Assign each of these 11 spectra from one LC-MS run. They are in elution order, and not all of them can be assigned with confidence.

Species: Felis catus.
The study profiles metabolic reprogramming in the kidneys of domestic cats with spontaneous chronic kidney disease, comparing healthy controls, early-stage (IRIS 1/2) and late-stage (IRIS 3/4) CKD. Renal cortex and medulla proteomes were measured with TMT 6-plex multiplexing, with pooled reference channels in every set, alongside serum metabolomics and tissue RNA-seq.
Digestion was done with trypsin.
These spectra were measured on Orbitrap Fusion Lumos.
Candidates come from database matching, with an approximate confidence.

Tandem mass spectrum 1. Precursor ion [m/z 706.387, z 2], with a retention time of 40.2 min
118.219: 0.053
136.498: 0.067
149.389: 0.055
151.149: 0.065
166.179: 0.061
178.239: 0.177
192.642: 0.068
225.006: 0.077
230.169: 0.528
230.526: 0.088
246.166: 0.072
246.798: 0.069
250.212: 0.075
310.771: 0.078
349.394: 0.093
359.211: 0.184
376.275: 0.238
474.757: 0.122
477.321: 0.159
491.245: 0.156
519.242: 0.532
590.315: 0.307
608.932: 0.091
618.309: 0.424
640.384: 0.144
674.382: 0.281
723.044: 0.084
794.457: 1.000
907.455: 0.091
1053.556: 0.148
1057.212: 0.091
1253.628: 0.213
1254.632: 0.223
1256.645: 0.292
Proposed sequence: (tmt)-EC(cam)VPGYTK(tmt)
Reliability: 99%
Peak identities:
230.17: tag ion
359.21: b1
376.28: y1
477.32: y2
491.25: a2
519.24: b2
590.32: a3
618.31: b3
640.38: y3
794.46: y5
1053.56: y7

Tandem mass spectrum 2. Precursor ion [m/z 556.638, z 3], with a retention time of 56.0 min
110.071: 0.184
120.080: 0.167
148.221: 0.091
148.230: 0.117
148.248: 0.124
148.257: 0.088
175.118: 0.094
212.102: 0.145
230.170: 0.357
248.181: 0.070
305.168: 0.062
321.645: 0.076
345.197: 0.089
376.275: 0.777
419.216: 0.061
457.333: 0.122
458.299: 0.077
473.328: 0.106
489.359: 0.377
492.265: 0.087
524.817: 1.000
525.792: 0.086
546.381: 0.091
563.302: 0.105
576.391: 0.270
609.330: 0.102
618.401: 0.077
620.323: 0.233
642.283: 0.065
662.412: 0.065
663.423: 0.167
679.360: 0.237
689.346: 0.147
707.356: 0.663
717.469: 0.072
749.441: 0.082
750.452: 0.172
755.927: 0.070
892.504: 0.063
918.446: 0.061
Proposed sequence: (tmt)-DFAGSPNSSSLK(tmt)
Reliability: 99%
Peak identities:
120.08: F immonium
212.10: internal PN
230.17: tag ion
345.20: b1
376.28: y1
489.36: y2
492.27: b2
563.30: b3
576.39: y3
620.32: b4
663.42: y4
679.36: a5
689.35: b5-18
707.36: b5
750.45: y5
918.45: b7

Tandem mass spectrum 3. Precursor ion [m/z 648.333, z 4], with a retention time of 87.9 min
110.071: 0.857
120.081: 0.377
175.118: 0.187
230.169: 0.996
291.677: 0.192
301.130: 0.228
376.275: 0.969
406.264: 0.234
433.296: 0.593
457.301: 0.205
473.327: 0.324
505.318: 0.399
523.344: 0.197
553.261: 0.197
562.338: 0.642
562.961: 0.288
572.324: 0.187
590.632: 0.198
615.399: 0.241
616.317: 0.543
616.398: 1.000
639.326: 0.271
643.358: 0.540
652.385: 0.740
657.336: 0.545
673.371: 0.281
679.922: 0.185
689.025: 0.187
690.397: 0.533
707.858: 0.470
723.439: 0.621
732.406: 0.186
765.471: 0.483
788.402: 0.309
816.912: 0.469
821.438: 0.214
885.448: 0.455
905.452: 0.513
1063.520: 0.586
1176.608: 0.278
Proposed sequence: (tmt)-NGLEFDTGIHYVGHMQEGK(tmt)
Reliability: 99%
Peak identities:
110.07: H immonium
120.08: F immonium
230.17: tag ion
301.13: internal HY
376.28: y1
433.30: y2
562.34: y3
590.63: b14^3
639.33: y9^2
643.36: b4
657.34: b10^2
673.37: y4-17
690.40: y4
707.86: y10^2
788.40: b12^2
816.91: b13^2
821.44: y5
885.45: b14^2
905.45: b6
1063.52: b8
1176.61: b9

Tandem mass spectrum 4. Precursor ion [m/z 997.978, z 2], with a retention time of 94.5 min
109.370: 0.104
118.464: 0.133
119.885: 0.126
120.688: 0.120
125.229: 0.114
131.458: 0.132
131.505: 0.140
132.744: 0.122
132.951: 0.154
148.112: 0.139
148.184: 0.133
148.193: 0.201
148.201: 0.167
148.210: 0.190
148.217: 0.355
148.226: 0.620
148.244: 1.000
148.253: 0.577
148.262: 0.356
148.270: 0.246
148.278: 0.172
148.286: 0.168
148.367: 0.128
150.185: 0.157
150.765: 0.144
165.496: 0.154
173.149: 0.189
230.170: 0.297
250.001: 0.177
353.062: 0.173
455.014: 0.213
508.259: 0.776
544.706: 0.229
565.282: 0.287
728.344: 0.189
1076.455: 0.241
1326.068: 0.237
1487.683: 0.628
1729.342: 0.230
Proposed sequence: (tmt)-YDGYTSC(cam)PLVTGYNR
Reliability: 90%
Peak identities:
230.17: tag ion
508.26: b2
565.28: b3
728.34: b4
1076.46: b7
1487.68: y13

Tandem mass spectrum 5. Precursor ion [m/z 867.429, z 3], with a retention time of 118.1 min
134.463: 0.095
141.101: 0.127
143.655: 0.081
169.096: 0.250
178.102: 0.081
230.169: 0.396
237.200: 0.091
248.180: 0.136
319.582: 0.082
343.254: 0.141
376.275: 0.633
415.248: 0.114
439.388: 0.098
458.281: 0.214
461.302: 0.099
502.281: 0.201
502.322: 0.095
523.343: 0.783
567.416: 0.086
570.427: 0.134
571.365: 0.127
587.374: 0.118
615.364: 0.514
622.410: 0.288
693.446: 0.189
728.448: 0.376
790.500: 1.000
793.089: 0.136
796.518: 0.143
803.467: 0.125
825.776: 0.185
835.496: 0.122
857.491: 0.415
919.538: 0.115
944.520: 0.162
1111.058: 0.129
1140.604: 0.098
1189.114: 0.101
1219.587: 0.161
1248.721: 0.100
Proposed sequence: (tmt)-ANSILESC(cam)NM(ox)DSNEPAVFK(tmt)
Reliability: 99%
Peak identities:
141.10: internal PA-28
169.10: internal PA
230.17: tag ion
376.28: y1
415.25: b2
502.28: b3
523.34: y2
615.36: b4
622.41: y3
693.45: y4
728.45: b5
790.50: y5
857.49: b6
919.54: y6
944.52: b7

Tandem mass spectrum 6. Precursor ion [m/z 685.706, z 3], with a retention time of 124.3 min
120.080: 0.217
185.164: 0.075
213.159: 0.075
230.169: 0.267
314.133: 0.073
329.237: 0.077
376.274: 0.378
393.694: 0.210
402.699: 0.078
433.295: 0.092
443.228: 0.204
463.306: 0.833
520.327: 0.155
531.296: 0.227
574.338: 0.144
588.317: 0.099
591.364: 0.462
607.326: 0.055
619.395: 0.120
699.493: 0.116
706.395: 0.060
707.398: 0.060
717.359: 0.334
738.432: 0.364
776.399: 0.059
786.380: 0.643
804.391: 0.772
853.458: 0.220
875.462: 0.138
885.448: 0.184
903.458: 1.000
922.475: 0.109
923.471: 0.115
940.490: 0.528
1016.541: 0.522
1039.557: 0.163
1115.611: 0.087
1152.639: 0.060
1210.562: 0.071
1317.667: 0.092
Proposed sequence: (tmt)-VSDGESVLVSDFQSK(tmt)
Reliability: 99%
Peak identities:
120.08: F immonium
185.16: internal VL-28
213.16: internal VL
230.17: tag ion
329.24: b1
376.27: y1
463.31: y2
531.30: b3
574.34: y3-17
588.32: b4
591.36: y3
717.36: b5
738.43: y4
776.40: a6
786.38: b6-18
804.39: b6
853.46: y5
875.46: a7
885.45: b7-18
903.46: b7
922.48: y6-18
923.47: y6-17
940.49: y6
1016.54: b8
1039.56: y7
1115.61: b9
1152.64: y8
1317.67: b11

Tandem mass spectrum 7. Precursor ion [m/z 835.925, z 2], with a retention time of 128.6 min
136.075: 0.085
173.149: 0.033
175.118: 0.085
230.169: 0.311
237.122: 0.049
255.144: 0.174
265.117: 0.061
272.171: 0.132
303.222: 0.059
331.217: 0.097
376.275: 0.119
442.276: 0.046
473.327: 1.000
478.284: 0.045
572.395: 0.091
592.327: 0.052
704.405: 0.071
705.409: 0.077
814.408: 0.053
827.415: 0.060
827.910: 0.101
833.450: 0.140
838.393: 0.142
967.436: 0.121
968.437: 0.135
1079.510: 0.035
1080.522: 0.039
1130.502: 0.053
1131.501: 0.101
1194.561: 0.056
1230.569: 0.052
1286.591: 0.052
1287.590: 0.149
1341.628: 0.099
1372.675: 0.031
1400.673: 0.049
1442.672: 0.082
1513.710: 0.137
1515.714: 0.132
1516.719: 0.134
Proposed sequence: (tmt)-TFNMDEYVGLPR
Reliability: 99%
Peak identities:
136.08: Y immonium
175.12: y1
230.17: tag ion
255.14: y2-17
272.17: y2
303.22: a1
331.22: b1
442.28: y4
478.28: b2
592.33: b3
704.41: y6
827.42: precursor-17^2
827.91: precursor-17^2 13C
833.45: y7
838.39: b5
967.44: b6
968.44: b6 13C
1079.51: y9
1080.52: y9 13C
1130.50: b7
1286.59: b9

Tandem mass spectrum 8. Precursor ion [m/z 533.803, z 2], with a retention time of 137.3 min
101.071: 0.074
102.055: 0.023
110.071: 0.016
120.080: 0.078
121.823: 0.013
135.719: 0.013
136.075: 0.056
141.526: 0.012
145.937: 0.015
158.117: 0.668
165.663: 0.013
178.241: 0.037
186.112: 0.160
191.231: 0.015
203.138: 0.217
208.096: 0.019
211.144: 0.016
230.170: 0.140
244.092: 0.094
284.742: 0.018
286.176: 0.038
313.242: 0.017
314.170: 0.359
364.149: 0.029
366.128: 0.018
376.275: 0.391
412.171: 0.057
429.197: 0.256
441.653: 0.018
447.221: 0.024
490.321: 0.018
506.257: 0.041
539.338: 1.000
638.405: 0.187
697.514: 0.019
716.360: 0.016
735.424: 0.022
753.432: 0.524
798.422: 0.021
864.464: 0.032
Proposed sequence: (ac)-ASVEVYK(tmt)
Reliability: 60%
Lower-ranked matches: (ac)-ASVVEYK(tmt), 15%
The order of two neighbouring residues is in doubt.
Peak identities, taking the likeliest candidate:
102.06: E immonium
136.08: Y immonium
230.17: tag ion
376.28: y1
429.20: b4
539.34: y2
638.41: y3

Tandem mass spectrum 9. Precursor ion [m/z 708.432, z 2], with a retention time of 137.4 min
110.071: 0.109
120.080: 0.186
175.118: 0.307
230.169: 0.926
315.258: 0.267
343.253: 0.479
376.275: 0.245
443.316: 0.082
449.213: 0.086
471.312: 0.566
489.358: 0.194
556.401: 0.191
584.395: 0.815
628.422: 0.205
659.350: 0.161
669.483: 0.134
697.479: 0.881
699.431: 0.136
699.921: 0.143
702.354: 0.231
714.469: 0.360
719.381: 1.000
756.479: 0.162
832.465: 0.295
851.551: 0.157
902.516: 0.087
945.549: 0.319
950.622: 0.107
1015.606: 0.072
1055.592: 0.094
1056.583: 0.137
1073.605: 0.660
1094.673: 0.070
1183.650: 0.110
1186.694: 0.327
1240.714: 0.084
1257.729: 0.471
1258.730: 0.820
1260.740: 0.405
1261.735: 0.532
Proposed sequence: (tmt)-LQLIPGVSGFR
Reliability: 99%
Peak identities:
120.08: F immonium
175.12: y1
230.17: tag ion
315.26: a1
343.25: b1
443.32: a2
449.21: y4-17
471.31: b2
556.40: a3
584.40: b3
669.48: a4
697.48: b4
699.43: precursor-18^2
699.92: precursor-17^2
702.35: y7-17
719.38: y7
832.47: y8
851.55: b6
945.55: y9
950.62: b7
1055.59: y10-18
1056.58: y10-17
1073.61: y10
1094.67: b9
Looks chimeric with: (tmt)-VTVVAGPSQDIIPQLK(tmt), charge 3, m/z 708.43; its peaks: y1 376.28, y2 489.36, b4 628.42, y4 714.47, b6 756.48, b10 1183.65

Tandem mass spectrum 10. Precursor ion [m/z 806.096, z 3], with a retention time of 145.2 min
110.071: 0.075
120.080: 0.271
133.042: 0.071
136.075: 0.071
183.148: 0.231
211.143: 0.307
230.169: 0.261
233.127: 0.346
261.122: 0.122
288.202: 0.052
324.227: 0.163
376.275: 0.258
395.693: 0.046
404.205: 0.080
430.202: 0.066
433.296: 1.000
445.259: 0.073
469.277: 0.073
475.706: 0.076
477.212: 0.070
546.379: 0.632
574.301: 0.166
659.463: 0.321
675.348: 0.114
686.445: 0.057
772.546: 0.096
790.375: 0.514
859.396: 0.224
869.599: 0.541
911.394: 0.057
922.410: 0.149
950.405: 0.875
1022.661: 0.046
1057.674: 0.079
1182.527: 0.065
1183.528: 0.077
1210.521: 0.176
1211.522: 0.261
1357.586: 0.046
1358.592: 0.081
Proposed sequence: (tmt)-VLIMHGGLFSEDGVTLDDIR
Reliability: 60%
Peak identities:
110.07: H immonium
120.08: F immonium
230.17: tag ion
288.20: y2
469.28: b7^2
686.45: b4

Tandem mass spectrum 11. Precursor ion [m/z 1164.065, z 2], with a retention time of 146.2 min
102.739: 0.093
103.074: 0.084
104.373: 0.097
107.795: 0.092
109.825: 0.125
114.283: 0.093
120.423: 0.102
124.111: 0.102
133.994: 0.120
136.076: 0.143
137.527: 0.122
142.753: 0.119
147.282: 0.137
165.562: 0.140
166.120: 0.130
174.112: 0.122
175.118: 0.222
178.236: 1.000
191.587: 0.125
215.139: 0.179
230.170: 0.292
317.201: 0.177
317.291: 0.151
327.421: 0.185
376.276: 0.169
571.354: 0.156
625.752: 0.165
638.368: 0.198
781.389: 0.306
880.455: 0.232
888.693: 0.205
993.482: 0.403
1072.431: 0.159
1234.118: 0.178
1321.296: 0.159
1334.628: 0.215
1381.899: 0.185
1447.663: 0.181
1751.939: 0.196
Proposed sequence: (tmt)-SFESTVGQGPDTYIYMFR
Reliability: 90%
Peak identities:
136.08: Y immonium
175.12: y1
230.17: tag ion
317.20: b1
781.39: b5
880.46: b6
993.48: y7
1334.63: b11
1447.66: y12